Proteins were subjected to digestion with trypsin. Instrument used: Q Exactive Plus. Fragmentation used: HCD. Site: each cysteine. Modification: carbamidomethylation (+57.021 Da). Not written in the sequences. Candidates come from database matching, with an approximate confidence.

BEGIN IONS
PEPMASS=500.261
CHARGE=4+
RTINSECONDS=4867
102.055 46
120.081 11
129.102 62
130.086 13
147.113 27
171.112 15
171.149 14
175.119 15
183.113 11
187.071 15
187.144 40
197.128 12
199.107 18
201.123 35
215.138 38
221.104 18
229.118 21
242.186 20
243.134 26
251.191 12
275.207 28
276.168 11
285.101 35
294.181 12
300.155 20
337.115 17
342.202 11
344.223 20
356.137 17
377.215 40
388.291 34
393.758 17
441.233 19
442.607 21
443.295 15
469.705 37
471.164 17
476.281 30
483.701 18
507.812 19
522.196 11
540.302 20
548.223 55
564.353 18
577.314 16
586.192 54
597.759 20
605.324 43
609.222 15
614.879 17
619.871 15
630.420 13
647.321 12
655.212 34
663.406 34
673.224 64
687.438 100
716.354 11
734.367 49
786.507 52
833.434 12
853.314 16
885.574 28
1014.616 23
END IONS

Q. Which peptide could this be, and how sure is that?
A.
1. M(+15.99)HADDSPTLEVVGEILKK	0.99

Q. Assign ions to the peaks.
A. immonium E (102.055); y1-H2O (129.102); y1-NH3 (130.086); y1 (147.113); internal PT-CO (171.112); internal AD (187.071); internal TL-CO (187.144); internal TL-H2O (197.128); internal PT (199.107); internal EV-CO (201.123); internal TL (215.138); b2-CH4SO (221.104); internal EV (229.118); internal LK (242.186); internal LE (243.134); y4^2 (251.191); y2 (275.207); b2 (285.101); internal GEI (300.155); b6^2 (337.115); internal LEV (342.202); y6^2 (344.223); b3 (356.137); y3 (388.291); y7^2 (393.758); internal PTLE (441.233); y12^3 (442.607); y8^2 (443.295); b4 (471.164); b9-H2O^2 (483.701); y9^2 (507.812); b5-CH4SO (522.196); internal PTLEV (540.302); b10-H2O^2 (548.223); y10^2 (564.353); b5 (586.192); b11-H2O^2 (597.759); b6-CH4SO (609.222); y11^2 (614.879); y5 (630.420); b6-H2O (655.212); y12^2 (663.406); b6 (673.224); y6 (687.438); y7 (786.507); b8-H2O (853.314); y8 (885.574); y9 (1014.616)